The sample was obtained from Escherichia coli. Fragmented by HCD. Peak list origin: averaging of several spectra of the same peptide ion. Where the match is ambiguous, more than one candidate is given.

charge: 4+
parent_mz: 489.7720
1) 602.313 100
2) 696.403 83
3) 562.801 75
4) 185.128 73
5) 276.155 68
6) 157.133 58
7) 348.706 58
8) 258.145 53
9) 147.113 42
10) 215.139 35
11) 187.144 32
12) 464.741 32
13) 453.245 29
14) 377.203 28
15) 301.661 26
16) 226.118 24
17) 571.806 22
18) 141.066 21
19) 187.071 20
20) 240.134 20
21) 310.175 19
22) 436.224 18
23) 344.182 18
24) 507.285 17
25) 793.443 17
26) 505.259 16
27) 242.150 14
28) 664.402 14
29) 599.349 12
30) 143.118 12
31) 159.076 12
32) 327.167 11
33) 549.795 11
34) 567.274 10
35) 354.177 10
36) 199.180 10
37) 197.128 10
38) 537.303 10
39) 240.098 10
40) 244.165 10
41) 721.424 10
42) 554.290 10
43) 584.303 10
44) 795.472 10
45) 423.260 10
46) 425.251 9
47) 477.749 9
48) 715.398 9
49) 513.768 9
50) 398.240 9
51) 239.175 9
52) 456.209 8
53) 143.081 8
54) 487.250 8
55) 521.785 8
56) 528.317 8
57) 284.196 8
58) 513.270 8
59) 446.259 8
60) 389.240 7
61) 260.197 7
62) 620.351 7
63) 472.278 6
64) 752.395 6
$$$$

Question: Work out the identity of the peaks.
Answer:
y1 +K: 147.113
y2 +E: 276.155
y3 +T: 377.203
y4 +Q: 505.259
y5 +P: 602.313
y5^2: 301.661
y6 +L: 715.398
b3 +VAA: 242.150
b7: 620.351
b10^2 +HNG: 464.741
b12^2 +LT: 571.806
y2-H2O: 258.145
y4-H2O: 487.250
y5-H2O: 584.303
b12-H2O^2: 562.801
a2: 143.118
internal AA: 143.081
internal LT-CO: 187.144
internal LT-H2O: 197.128
internal LT: 215.139
internal PQ: 226.118
internal PQT: 327.167
internal PQTE: 456.209

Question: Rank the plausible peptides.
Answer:
1. VAAAHAVHNGLTVLPQTEK - very high

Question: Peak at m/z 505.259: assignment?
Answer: m/z 505.259 is labelled y4, which refers to the last 4 residues (QTEK), charge 1+.